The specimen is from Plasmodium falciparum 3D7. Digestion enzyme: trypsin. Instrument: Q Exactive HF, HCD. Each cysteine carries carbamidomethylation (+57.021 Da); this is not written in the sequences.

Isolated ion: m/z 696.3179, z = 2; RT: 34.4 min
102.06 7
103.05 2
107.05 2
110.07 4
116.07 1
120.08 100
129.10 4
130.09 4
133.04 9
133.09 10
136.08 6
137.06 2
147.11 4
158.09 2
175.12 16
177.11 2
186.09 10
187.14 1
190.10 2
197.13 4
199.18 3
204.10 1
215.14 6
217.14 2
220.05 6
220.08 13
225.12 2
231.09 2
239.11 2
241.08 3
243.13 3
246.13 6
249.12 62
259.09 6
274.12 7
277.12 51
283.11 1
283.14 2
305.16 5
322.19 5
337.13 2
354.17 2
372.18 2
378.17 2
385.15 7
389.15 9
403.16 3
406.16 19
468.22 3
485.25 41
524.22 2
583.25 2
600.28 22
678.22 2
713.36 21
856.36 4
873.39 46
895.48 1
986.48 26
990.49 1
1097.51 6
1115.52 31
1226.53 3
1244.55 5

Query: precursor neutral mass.
1390.621 Da, from (m/z − 1.00728) × 2.

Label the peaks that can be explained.
175.12 is y1 +R; 322.19 is y2 +F; 485.25 is y3 +Y; 600.28 is y4 +D; 713.36 is y5 +I; 873.39 is y6 +C; 986.48 is y7 +L; 1115.52 is y8 +E; 1244.55 is y9 +E; 277.12 is b2 +FE; 406.16 is b3 +E; 158.09 is y1-NH3; 305.16 is y2-NH3; 468.22 is y3-NH3; 583.25 is y4-NH3; 856.36 is y6-NH3; 1097.51 is y8-H2O; 249.12 is a2; 378.17 is a3; 215.14 is internal EL-CO; 225.12 is internal EL-H2O; 241.08 is internal EE-H2O; 243.13 is internal EL; 246.13 is internal LC-CO; 259.09 is internal EE; 274.12 is internal LC; 354.17 is internal EEL-H2O; 372.18 is internal EEL; 385.15 is internal ELC-H2O; 389.15 is internal CID; 403.16 is internal ELC; 102.06 is imm. E; 120.08 is imm. F; 133.04 is imm. C(cam); 136.08 is imm. Y

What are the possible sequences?
FEELCIDYFR [99%]

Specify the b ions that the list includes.
b2 and b3.